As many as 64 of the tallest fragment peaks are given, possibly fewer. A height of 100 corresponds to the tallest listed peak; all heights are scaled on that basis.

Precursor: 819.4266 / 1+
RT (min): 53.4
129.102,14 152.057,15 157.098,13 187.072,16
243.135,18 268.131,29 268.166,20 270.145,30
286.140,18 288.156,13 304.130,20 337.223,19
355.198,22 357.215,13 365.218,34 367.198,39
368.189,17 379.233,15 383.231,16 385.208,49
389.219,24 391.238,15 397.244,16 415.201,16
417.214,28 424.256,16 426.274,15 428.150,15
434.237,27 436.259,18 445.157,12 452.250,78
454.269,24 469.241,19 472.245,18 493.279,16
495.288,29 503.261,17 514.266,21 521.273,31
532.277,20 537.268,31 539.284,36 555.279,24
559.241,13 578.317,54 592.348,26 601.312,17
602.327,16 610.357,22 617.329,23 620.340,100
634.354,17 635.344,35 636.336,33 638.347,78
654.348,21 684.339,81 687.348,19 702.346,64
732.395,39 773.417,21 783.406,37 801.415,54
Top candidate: SPGPLSVY (prob. 0.99)
Modifications: none; Formula: C38H58N8O12; Bonds covered: 6 of 7; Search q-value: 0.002; From protein: Trans-acting T-cell-specific transcription factor GATA-3 (GATA3, P23771); Protein positions: 126-133; Taxon: Homo sapiens; Precursor neutral mass: 818.419 Da; Order not fixed by the main ion series: P4-L5
Ion assignments: a2 = 157.098; GPL internal = 268.166; GPLS internal = 355.198; PGPL internal = 365.218; y3 = 368.189; PLSV internal = 397.244; a5 = 424.256; b5-H2O = 434.237; b5 = 452.250; b6-H2O = 521.273; b6 = 539.284; y5 = 578.317; a7 = 610.357; y6-H2O = 617.329; b7-H2O = 620.340; y6 = 635.344; b7 = 638.347; y7 = 732.395; precursor-H2O = 801.415

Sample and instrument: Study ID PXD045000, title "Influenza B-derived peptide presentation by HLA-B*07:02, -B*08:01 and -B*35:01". Sample organism: Homo sapiens. Protease digestion: not performed. Instrument = Q Exactive.